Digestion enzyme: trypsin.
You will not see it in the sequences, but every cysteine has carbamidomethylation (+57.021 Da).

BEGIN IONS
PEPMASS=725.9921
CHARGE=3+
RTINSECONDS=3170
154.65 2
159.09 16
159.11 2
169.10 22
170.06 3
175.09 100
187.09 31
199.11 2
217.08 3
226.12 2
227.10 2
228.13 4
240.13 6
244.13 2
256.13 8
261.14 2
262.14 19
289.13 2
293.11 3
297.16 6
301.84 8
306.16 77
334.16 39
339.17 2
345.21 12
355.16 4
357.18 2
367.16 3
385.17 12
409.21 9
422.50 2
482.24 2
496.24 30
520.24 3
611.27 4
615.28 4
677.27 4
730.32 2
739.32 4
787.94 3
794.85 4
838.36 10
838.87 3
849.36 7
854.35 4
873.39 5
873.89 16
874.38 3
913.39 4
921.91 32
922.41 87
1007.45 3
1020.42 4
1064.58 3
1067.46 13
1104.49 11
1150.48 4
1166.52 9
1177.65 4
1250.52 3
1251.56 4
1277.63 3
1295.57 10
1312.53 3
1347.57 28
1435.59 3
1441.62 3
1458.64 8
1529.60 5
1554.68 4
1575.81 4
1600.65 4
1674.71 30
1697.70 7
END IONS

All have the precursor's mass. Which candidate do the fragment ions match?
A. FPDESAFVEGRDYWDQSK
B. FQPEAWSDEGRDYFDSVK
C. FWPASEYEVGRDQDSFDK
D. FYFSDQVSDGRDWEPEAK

The peptide is FWPASEYEVGRDQDSFDK (C). Looking at matched b and y ions, we get 0 for A, 2 for B, 14 for C and 1 for D.

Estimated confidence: 0.99
Peak annotations: y2 (262.14); y3 (409.21); y4 (496.24); y5 (611.27); y6 (739.32); y7 (854.35); y9 (1067.46); y11 (1295.57); y12 (1458.64); y14 (1674.71); y15(2+) (873.39); y16(2+) (921.91); b2 (334.16); b10 (1166.52); y2-H2O (244.13); y12-NH3 (1441.62); y16-NH3(2+) (913.39); a2 (306.16); PAS internal (256.13); PASE internal (385.17); PASEYE internal (677.27); Imm-W (159.09)